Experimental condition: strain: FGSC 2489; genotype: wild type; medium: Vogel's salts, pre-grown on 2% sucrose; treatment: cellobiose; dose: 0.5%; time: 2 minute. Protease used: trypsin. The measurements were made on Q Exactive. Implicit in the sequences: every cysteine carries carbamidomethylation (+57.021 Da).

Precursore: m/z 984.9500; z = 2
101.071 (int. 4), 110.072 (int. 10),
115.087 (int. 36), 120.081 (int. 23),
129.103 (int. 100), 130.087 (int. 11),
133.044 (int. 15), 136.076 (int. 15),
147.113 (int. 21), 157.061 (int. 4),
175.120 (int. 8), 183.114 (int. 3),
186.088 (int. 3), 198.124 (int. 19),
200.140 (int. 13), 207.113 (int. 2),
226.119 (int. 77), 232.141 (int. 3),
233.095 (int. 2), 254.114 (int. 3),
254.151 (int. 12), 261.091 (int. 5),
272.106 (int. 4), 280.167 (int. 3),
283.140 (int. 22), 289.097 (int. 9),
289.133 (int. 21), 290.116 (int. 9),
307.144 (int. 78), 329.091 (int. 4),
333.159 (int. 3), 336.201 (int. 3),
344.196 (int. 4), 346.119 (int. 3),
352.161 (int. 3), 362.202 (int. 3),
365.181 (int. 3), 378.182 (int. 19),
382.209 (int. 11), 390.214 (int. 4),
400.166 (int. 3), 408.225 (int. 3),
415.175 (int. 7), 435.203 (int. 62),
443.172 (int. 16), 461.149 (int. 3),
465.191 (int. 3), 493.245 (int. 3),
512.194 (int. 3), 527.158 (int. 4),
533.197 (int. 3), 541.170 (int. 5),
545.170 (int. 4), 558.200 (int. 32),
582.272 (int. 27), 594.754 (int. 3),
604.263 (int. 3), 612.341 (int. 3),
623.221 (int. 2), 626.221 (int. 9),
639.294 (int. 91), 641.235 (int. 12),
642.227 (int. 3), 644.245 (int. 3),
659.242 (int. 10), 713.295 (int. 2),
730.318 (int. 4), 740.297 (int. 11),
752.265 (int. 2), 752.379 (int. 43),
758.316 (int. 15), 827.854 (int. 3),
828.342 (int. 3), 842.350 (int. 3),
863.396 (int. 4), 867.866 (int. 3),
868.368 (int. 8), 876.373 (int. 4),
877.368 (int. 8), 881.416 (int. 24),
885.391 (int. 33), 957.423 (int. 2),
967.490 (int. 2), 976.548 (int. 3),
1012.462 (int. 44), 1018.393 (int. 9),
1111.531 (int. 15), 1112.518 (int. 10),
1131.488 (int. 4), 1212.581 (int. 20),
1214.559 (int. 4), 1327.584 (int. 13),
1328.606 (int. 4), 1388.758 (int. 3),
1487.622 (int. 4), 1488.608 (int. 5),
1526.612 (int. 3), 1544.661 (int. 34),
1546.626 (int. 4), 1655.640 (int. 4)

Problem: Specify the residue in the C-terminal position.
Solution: Lysine, i.e. K.

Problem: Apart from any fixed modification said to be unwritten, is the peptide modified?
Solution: No modifications to list.

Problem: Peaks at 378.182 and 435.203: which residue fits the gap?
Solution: The peaks are 57.021 apart, matching glycine (G) with residue mass 57.021.

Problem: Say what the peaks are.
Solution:
101.071	Q immonium
120.081	F immonium
129.103	y1-H2O
130.087	y1-NH3
133.044	C(cam) immonium
147.113	y1
183.114	b2-NH3
186.088	internal QG
198.124	internal PQ-CO
200.140	b2
226.119	internal PQ
233.095	internal ME-CO
261.091	internal ME
280.167	b3-NH3
283.140	internal PQG
289.097	internal GAC
289.133	y2-H2O
290.116	y2-NH3
307.144	y2
333.159	internal GFGA
346.119	internal QGC
378.182	y3
408.225	b4-NH3
435.203	y4
443.172	internal PQGC
461.149	internal QGCD
558.200	internal PQGCD
582.272	y5
639.294	y6
752.379	y7
827.854	y15-H2O++
828.342	y15-NH3++
881.416	y8
885.391	y16++
1012.462	y9
1111.531	y10
1212.581	y11
1544.661	y14

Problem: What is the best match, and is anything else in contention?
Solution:
  AKPQGCDTVMELGFGACK 99%

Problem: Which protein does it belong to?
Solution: ATP phosphoribosyltransferase (his-2, Q7SDF1), residues 109 to 126.

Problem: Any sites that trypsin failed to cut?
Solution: There are none.

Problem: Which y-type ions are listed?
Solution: y1, y2, y3, y4, y5, y6, y7, y8, y9, y10, y11, y14 and y16.

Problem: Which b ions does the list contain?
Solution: b2.